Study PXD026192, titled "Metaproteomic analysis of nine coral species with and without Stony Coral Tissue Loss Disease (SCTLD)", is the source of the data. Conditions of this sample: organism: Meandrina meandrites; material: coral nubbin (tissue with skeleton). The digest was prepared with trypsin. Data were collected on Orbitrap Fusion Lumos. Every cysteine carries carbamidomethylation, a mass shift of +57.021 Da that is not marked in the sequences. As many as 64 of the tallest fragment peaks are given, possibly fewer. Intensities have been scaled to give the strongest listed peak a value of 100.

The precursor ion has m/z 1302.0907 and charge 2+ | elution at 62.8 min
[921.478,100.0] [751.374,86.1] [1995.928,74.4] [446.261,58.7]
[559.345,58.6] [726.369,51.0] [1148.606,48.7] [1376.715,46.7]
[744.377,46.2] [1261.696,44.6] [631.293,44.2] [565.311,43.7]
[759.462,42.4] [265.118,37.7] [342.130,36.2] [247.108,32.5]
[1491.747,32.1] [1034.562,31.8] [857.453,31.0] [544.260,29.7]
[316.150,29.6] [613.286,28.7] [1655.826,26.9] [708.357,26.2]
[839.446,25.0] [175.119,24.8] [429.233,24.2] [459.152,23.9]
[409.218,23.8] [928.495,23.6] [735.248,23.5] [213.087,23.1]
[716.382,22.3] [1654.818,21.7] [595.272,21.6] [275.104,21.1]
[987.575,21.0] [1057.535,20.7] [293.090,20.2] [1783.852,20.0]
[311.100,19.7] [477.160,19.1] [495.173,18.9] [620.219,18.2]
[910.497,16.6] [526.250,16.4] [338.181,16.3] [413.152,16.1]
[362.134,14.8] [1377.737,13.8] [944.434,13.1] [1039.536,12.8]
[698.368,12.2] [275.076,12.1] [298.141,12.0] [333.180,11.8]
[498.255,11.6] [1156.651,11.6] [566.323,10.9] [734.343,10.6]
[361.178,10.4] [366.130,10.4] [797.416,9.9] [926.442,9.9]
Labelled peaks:
y9 921.478
y7 751.374
y18 1995.928
y11 1148.606
y13 1376.715
y12 1261.696
y5 565.311
a2 265.118
int. PDE 342.130
y14 1491.747
y10 1034.562
int. SDL 316.150
y15 13C 1655.826
y1 175.119
y3 409.218
int. PDEYDD 735.248
int. PD 213.087
y15 1654.818
b2-18 275.104
y16 1783.852
b4-18 477.160
b4 495.173
int. PDEYD 620.219
y2 338.181
b3-18 362.134
int. SDL-18 298.141
y7-17 734.343
int. YSD 366.130
Proposed peptide: EYSDLPDEYDDLNLGIGEGVAYR [99%]
PTMs: none; Theoretical neutral mass: 2602.1711 Da; Bond coverage: 15 of 22; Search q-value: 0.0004; Observed mass: 2602.167 Da; Residues the ladder does not order: E1-D4, P6-D7, G15-I16, G17-E18, G19-V20